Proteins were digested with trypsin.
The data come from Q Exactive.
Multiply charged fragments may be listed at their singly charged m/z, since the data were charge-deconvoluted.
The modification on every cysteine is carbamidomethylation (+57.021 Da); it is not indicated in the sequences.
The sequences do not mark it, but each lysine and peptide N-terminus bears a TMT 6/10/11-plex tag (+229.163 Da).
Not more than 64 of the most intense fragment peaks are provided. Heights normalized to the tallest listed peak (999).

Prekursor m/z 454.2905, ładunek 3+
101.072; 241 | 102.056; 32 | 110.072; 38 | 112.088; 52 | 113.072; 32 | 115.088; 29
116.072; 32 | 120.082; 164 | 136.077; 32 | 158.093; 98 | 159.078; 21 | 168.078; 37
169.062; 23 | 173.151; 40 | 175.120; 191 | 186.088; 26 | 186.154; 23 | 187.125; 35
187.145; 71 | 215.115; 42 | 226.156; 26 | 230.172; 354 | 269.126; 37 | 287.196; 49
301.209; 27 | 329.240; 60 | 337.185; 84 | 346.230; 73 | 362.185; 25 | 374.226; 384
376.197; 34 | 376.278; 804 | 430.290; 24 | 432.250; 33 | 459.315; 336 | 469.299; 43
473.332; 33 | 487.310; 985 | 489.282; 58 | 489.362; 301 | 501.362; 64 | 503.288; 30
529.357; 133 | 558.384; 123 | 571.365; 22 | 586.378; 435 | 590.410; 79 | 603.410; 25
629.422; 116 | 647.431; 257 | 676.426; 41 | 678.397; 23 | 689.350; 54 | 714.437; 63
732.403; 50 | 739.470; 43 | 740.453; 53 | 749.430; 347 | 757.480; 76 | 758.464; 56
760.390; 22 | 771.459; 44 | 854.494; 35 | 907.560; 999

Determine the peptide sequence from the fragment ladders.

A neutral mass of 1359.850 Da follows from the precursor at m/z 454.2905 with charge 3+.

y series read C-terminus first; origin at water plus a proton (19.018):
y1 376.278: +357.260 = K(+229.16)
y2 489.362: +113.084 = L/I
y3 590.410: +101.048 = T
y4 647.431: +57.021 = G
Delta (MH+ - last y): 713.43 = residues left unassigned

b series, N-terminal end first, starting from the mass of a proton (1.007):
b1 287.196: +286.189 = G with the terminal +229.16
b2 374.226: +87.030 = S
b3 487.310: +113.084 = L/I
b4 586.378: +99.068 = V
b5 714.437: +128.059 = Q
b6 771.459: +57.022 = G
What is left from the last b ion to MH+ less water: 571.39 = residues left unassigned

The match is GSLVQGTIK (calculated mass 1359.849 Da). These steps cannot tell L from I.

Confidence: near certain, 99%
Assigned peaks:
101.072 Q immonium
158.093 internal QG-CO
159.078 internal GT
186.088 internal QG
230.172 tag ion
287.196 b1+
346.230 a2+
374.226 b2+
376.278 y1+
459.315 a3+
469.299 b3-H2O+
487.310 b3+
489.362 y2+
558.384 a4+
586.378 b4+
590.410 y3+
629.422 y4-H2O+
647.431 y4+
714.437 b5+
757.480 y5-H2O+
758.464 y5-NH3+
771.459 b6+
854.494 b7-H2O+